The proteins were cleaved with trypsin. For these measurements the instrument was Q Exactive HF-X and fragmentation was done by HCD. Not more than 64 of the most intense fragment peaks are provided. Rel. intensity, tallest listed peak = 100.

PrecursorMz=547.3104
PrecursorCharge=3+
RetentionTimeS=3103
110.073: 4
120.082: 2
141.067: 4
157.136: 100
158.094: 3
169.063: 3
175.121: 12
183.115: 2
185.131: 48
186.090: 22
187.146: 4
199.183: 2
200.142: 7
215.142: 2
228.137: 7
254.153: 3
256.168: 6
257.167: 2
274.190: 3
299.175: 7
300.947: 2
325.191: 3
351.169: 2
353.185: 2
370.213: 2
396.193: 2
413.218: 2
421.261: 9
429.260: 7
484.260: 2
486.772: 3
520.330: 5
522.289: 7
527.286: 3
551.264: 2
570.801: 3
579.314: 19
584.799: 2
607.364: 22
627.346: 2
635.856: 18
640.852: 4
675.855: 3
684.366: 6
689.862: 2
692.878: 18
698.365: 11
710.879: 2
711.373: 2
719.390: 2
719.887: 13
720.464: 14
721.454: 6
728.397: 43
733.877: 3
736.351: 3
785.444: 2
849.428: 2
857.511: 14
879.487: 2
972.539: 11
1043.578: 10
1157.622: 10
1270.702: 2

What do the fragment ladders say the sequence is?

The precursor's neutral mass is 1638.909 Da, given m/z 547.3104 and charge 3+.

We read the y series from the C-terminus, starting from water plus a proton (19.018):
y1 175.121: +156.103 = R
y2 274.190: +99.069 = V
y3 421.261: +147.071 = F
y4 520.330: +99.069 = V
y5 607.364: +87.034 = S
y7 857.511: +250.147 = a gap, perhaps H + L/I
y8 972.539: +115.028 = D
y9 1043.578: +71.039 = A
y10 1157.622: +114.044 = N
y11 1270.702: +113.080 = L/I
From: last y ion; to: whole peptide (MH+); difference: 369.21 = a stretch of undetermined residues

With a proton (1.007) as the starting point, the b ladder from the N-terminus reads:
b2 185.131: +184.124 = a gap, perhaps A + L/I
b3 256.168: +71.037 = A
b4 370.213: +114.045 = N

These singly charged ions give only part of the sequence: <184.124>ANLNAD<250.147>SVFVR. Any L could be I.

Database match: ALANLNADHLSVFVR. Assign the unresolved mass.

- AL: calculated 184.121, observed 184.124
- HL: calculated 250.143, observed 250.147
Total: 1638.884 Da calculated, 1638.909 Da from the precursor.

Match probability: 99%
Marked peaks:
- Imm-H, 110.073
- Imm-F, 120.082
- a2+, 157.136
- y1-NH3+, 158.094
- y1+, 175.121
- b2+, 185.131
- internal AN, 186.090
- internal NL-CO, 200.142
- internal NL, 228.137
- b3+, 256.168
- y2-NH3+, 257.167
- y2+, 274.190
- internal LAN, 299.175
- b4-NH3+, 353.185
- b4+, 370.213
- internal ANLN, 413.218
- y3+, 421.261
- y7++, 429.260
- y8++, 486.772
- y4+, 520.330
- y9++, 522.289
- y10-NH3++, 570.801
- y10++, 579.314
- y5+, 607.364
- y11-NH3++, 627.346
- y11++, 635.856
- y12-NH3++, 684.366
- y12++, 692.878
- y13-H2O++, 719.390
- y13-NH3++, 719.887
- y13++, 728.397
- y7+, 857.511
- y8+, 972.539
- y9+, 1043.578
- y10+, 1157.622
- y11+, 1270.702